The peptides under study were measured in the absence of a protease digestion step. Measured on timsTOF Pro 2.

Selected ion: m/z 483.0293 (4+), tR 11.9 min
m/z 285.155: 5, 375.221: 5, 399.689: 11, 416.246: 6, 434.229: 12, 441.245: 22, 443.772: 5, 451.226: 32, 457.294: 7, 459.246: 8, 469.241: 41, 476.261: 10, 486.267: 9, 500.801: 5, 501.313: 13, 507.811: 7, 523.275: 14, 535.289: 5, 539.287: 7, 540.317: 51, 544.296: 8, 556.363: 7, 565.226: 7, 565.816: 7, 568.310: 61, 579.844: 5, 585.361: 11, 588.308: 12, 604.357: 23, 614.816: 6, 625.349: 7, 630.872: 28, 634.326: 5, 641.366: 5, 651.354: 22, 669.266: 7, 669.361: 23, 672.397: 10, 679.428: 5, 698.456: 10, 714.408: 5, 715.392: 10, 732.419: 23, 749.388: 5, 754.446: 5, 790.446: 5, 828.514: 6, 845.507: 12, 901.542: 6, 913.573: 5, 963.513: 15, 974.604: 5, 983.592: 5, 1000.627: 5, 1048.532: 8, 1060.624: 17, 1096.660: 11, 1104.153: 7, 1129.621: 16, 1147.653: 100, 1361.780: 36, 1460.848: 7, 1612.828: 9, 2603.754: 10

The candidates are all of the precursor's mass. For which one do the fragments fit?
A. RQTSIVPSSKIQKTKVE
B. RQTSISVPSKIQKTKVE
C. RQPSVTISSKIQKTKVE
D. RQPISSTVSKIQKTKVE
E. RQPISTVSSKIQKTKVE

Answer: C
Number of matched b and y ions: 8 for A, 7 for B, 13 for C, 8 for D and 8 for E.

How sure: 99%
Ions assigned:
y3	375.221
y4	476.261
y5	604.357
y6	732.419
y7	845.507
y9	1060.624
y10	1147.653
y11++	630.872
y12	1361.780
y13	1460.848
b4	469.241
b5	568.310
b6	669.361
y4-NH3	459.246
y6-H2O	714.408
y6-NH3	715.392
y10-H2O	1129.621
y10-NH3++	565.816
y12-H2O++	672.397
b4-H2O	451.226
b6-H2O	651.354
a4	441.245
a5	540.317
a6	641.366
internal ISSK	416.246